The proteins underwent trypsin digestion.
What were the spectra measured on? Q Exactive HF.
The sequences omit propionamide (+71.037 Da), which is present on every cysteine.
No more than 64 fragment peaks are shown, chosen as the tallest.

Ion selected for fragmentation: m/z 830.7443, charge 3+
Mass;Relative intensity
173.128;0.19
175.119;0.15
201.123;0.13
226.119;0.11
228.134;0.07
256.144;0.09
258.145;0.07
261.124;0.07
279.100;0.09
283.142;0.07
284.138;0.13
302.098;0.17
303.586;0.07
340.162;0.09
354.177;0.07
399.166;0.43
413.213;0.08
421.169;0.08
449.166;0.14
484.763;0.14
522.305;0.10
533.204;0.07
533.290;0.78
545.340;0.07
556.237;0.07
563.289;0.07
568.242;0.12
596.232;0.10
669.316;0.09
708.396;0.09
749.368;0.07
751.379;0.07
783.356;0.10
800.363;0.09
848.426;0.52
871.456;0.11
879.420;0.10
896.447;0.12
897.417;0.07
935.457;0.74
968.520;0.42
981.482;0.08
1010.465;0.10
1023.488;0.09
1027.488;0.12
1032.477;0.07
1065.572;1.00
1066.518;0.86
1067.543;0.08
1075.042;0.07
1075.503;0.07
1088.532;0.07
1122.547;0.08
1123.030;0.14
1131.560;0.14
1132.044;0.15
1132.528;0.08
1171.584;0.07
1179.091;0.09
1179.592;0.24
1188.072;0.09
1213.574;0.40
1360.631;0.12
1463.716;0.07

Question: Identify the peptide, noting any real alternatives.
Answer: LNPQNSELMPWDPPYYSGLIR
Estimated probability: 99%

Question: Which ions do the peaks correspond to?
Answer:
- y1, 175.119
- b2, 228.134
- internal SGL, 258.145
- internal NPQ, 340.162
- internal PWD, 399.166
- y8^2+, 484.763
- y9^2+, 533.290
- y5, 545.340
- internal PQNSE, 556.237
- internal PYYSG, 568.242
- internal PQNSEL, 669.316
- y6, 708.396
- b7, 783.356
- b8-17, 879.420
- b8, 896.447
- y8, 968.520
- b9-17, 1010.465
- b9, 1027.488
- y9, 1065.572
- y19-18^2+, 1123.030
- y19^2+, 1132.044

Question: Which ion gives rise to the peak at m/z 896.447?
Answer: The peak at m/z 896.447 is the ion b8, which here means the first 8 residues (LNPQNSEL), charge 1+.

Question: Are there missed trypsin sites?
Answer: No missed sites.